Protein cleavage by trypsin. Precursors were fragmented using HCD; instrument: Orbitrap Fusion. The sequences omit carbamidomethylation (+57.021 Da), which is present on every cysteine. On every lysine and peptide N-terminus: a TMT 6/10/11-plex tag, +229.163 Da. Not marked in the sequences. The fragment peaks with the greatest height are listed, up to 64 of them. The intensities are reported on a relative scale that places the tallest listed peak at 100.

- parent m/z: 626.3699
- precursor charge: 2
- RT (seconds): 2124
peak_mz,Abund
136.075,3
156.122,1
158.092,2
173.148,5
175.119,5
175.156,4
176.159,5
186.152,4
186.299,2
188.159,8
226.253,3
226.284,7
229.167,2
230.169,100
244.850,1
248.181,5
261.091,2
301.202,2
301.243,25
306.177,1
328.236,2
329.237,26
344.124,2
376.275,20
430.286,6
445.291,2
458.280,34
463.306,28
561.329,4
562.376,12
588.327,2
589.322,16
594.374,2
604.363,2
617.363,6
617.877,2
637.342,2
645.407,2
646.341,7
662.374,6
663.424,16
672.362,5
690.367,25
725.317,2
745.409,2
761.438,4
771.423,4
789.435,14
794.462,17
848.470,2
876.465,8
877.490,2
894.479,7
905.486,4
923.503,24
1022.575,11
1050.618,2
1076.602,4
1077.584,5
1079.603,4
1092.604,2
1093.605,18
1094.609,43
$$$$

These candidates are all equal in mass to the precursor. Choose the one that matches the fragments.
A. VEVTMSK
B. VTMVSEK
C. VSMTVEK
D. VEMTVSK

D, which is VEMTVSK. Matching the b and y ions to the spectrum gives 8 for A, 6 for B, 4 for C and 12 for D.

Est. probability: 0.99
Fragment assignments: 376.28 -> y1 | 463.31 -> y2 | 562.38 -> y3 | 663.42 -> y4 | 794.46 -> y5 | 923.50 -> y6 | 329.24 -> b1 | 458.28 -> b2 | 589.32 -> b3 | 690.37 -> b4 | 789.44 -> b5 | 876.47 -> b6 | 445.29 -> y2-H2O | 645.41 -> y4-H2O | 905.49 -> y6-H2O | 672.36 -> b4-H2O | 771.42 -> b5-H2O | 301.24 -> a1 | 430.29 -> a2 | 561.33 -> a3 | 662.37 -> a4 | 761.44 -> a5 | 848.47 -> a6 | 617.36 -> parent-H2O^2 | 261.09 -> internal-EM | 230.17 -> cleaved tag